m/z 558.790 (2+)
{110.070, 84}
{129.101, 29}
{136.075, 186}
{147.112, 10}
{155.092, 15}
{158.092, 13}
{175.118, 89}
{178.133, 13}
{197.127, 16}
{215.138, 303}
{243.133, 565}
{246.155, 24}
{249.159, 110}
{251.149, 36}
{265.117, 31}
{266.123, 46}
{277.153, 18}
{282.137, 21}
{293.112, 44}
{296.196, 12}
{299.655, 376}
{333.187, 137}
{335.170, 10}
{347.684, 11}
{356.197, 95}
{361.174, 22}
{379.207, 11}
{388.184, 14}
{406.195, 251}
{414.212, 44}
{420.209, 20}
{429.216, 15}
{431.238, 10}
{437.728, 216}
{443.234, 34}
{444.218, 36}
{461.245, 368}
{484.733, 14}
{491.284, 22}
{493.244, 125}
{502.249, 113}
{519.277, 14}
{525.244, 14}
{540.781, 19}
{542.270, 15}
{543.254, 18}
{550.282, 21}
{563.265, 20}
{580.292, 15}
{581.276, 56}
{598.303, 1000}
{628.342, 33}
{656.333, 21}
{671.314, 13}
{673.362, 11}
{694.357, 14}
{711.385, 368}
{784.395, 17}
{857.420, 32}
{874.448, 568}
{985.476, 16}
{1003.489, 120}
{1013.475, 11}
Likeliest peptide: LEYIHQSAR
Match confidence: high, 99%
Modifications: none | Calculated monoisotopic mass: 1115.5724 Da | Intensity explained: 95% | Bond coverage: 8 of 8 | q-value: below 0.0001 | Protein: Transcriptional regulator, LysR family (Fjoh_3299, A5FEQ6) | Residues: 75-83 | Taxon: Flavobacterium johnsoniae | Precursor neutral mass: 1115.565 Da | Order taken from the database: none
Peaks accounted for: immonium H 110.070, immonium Y 136.075, y1-NH3 158.092, y1 175.118, a2 215.138, b2 243.133, y2 246.155, internal YI-CO 249.159, internal IH 251.149, internal EY-CO 265.117, internal HQ 266.123, internal YI 277.153, internal EY 293.112, y5++ 299.655, y3 333.187, y6-NH3++ 347.684, y6++ 356.197, internal IHQ 379.207, b3-H2O 388.184, b3 406.195, internal YIH 414.212, y7-NH3++ 429.216, y7++ 437.728, y4-H2O 443.234, y4-NH3 444.218, y4 461.245, a4 491.284, y8-H2O++ 493.244, y8++ 502.249, b4 519.277, internal YIHQ 542.270, internal EYIH 543.254, parent-NH3++ 550.282, y5-H2O 580.292, y5-NH3 581.276, y5 598.303, a5 628.342, b5 656.333, y6-NH3 694.357, y6 711.385, b6 784.395, y7-NH3 857.420, y7 874.448, y8-H2O 985.476, y8 1003.489

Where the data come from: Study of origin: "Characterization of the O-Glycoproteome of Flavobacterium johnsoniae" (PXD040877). The sample was prepared from Flavobacterium johnsoniae UW101. Sample details: strain: UW101; material: soluble fraction; extract: SDS-PAGE gel bands, trypsin digest. The digesting enzyme was trypsin. Instrument for these spectra: Orbitrap Fusion Lumos.